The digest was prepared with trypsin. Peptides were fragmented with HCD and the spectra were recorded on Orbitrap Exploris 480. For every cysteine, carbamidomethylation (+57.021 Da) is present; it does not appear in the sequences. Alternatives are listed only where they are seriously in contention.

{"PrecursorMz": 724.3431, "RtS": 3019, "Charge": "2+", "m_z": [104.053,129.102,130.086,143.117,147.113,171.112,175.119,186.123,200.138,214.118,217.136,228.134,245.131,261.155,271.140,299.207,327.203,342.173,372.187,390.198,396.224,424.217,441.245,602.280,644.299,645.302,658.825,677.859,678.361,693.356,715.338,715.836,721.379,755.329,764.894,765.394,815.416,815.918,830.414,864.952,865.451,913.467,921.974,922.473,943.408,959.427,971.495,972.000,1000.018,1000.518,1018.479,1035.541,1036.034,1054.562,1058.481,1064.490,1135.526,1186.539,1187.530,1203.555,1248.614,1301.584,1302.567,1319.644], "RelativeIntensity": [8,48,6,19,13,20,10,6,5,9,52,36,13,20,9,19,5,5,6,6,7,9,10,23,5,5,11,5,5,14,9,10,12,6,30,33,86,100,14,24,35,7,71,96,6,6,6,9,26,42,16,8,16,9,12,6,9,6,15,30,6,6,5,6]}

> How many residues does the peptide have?
13 amino acid residues.

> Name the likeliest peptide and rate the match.
MIGQGMHGFVENK
Confidence: 99%

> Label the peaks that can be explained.
a2	217.136
y1-H2O	129.102
y11	1203.555
y11(2+)	602.280
y2	261.155
y9	1018.479
b11	1187.530
y7	830.414
y6	693.356
b2	245.131
y1	147.113
b10	1058.481
y12(2+)	658.825
parent-NH3(2+)	715.836
parent-H2O(2+)	715.338
immonium M	104.053
b9	959.427
y3-H2O	372.187
y11-NH3	1186.539
y3	390.198
b7	755.329
y1-NH3	130.086
b12	1301.584
Probable second peptide in the scan: KAIALDCTIDEAK [z=2] - b2 200.138, y9 1064.490, y10 1135.526, y11 1248.614, y12 1319.644